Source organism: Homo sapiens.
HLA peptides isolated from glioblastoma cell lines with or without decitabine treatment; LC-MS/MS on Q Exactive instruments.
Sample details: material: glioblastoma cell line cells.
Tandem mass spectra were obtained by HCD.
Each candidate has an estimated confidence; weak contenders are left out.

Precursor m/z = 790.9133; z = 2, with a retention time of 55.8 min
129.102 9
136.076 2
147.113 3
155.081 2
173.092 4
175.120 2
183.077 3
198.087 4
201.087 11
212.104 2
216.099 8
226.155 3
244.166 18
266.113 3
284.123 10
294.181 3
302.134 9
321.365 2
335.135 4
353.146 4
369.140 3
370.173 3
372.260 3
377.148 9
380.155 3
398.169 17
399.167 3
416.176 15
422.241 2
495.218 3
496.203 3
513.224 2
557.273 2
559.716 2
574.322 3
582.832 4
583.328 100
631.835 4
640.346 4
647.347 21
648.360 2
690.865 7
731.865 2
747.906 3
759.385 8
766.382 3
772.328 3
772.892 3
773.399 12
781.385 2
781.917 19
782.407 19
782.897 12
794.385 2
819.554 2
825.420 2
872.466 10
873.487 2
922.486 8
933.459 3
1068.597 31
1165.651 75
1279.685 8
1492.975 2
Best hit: EATNPPVIQ[Deamidated]EEKPK, confident
Modifications: deamidation on Q9
Elemental formula: C69H113N17O25
Monoisotopic mass: 1579.8094 Da
Error: +1.7 ppm
Share of listed intensity explained: 76%
Organism: Homo sapiens
Neutral mass: 1579.812 Da
Assignments: y1-H2O at 129.102 | y1 at 147.113 | a2 at 173.092 | b2-H2O at 183.077 | int TN-H2O at 198.087 | b2 at 201.087 | int NP at 212.104 | int TN at 216.099 | y2-H2O at 226.155 | y2 at 244.166 | b3-H2O at 284.123 | int PPV at 294.181 | b3 at 302.134 | y3 at 372.260 | b4-H2O at 398.169 | b4 at 416.176 | b5-H2O at 495.218 | b5-NH3 at 496.203 | b5 at 513.224 | y10-H2O^2 at 574.322 | y10^2 at 583.328 | y11-NH3^2 at 631.835 | y11^2 at 640.346 | y12^2 at 690.865 | y6 at 759.385 | precursor-H2O^2 at 781.917 | precursor-NH3^2 at 782.407 | y7 at 872.466 | b9-H2O at 933.459 | y9 at 1068.597 | y10 at 1165.651 | y11 at 1279.685